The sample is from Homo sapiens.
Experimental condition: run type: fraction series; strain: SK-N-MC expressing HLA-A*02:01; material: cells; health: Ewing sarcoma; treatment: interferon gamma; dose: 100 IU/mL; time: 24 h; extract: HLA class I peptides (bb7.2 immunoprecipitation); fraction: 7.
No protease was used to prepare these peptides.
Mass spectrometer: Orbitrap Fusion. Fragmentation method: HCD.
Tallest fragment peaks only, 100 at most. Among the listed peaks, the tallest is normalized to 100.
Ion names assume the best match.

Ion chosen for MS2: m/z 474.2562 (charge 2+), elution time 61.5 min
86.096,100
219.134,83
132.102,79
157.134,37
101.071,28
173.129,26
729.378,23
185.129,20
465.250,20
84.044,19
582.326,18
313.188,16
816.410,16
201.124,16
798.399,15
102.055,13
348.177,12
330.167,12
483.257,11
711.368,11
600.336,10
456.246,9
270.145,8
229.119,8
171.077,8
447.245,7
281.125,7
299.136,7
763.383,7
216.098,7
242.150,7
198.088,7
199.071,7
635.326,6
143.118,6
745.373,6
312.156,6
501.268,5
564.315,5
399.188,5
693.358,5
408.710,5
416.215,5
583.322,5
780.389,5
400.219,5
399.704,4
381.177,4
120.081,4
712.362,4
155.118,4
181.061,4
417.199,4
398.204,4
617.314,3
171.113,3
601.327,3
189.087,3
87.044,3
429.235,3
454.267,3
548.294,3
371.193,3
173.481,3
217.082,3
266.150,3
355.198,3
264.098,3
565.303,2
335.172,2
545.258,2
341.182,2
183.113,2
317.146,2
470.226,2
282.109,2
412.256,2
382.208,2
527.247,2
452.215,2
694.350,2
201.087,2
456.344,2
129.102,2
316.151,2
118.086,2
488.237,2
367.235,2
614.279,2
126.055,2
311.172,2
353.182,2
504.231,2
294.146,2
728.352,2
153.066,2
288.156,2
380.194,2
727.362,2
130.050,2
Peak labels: y1 +L (132.102); y2 +S (219.134); y3 +E (348.177); y4 +V (447.245); y5 +T (548.294); y6 +S (635.326); y7 +Q (763.383); b2 +AL (185.129); b3 +Q (313.188); b4 +S (400.219); b5 +T (501.268); b6 +V (600.336); b7 +E (729.378); b8 +S (816.410); y2-H2O (201.124); y3-H2O (330.167); y4-H2O (429.235); y6-H2O (617.314); y7-H2O (745.373); b4-H2O (382.208); b5-H2O (483.257); b6-H2O (582.326); b7-H2O (711.368); b8-H2O (798.399); a2 (157.134); p-H2O²⁺ (465.250); ST-H2O internal (171.077); ST internal (189.087); QS-H2O internal (198.088); ES-H2O internal (199.071); QS internal (216.098); ES internal (217.082); VE internal (229.119); LQ internal (242.150); STV-H2O internal (270.145); STV internal (288.156); QST-H2O internal (299.136); VES internal (316.151); QST internal (317.146); QSTV internal (416.215); STVE internal (417.199); imm. E-H2O (84.044); imm. L/I (86.096); imm. Q (101.071); imm. E (102.055)
Top hit: ALQSTVESL 99%
Molecular formula: C40H70N10O16
Calculated mass: 946.4971 Da
Precursor error: +0.8 ppm
Matched intensity: 78%
Backbone bonds with an ion: 7 of 8